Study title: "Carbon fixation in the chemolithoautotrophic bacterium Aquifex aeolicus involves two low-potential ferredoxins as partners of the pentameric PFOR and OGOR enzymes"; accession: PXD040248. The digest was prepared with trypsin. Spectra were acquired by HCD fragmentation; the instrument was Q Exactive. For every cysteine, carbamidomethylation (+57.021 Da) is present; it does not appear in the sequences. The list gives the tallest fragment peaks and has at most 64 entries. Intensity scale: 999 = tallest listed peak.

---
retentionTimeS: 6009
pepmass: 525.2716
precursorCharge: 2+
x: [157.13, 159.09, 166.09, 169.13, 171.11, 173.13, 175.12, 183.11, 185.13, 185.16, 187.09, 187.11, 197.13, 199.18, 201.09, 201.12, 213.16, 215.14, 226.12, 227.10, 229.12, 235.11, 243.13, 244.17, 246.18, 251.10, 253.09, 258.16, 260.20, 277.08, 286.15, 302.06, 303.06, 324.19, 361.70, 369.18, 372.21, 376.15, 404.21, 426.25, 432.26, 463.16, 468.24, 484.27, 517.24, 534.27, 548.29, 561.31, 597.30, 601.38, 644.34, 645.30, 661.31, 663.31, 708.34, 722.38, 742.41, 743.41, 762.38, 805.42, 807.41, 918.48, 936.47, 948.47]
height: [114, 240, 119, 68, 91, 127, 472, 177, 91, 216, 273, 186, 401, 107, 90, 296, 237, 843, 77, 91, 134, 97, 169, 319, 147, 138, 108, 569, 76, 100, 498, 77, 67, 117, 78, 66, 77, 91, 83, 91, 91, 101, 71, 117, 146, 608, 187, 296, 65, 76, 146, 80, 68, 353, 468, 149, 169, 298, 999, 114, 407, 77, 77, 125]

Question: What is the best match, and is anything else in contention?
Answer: EIVM[+15.9949]EWVK (99%)

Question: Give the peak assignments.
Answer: y2 246.18, y3 432.26, y4 561.31, y5 708.34, y6 807.41, y6++ 404.21, b2 243.13, y5-CH4SO 644.34, y6-CH4SO 743.41, y6-CH4SO++ 372.21, b3-H2O 324.19, a2 215.14, internal VM[+15.9949]E 376.15, internal M[+15.9949]EW 463.16, immonium W 159.09

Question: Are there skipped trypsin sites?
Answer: No, none.

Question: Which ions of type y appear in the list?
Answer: y2, y3, y4, y5 and y6.

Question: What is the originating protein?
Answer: RCK C-terminal domain-containing protein (aq_2028, O67822), residues 90 to 97.

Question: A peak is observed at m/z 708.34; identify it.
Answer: m/z 708.34 is y5: the last 5 residues (MEWVK), charge 1+.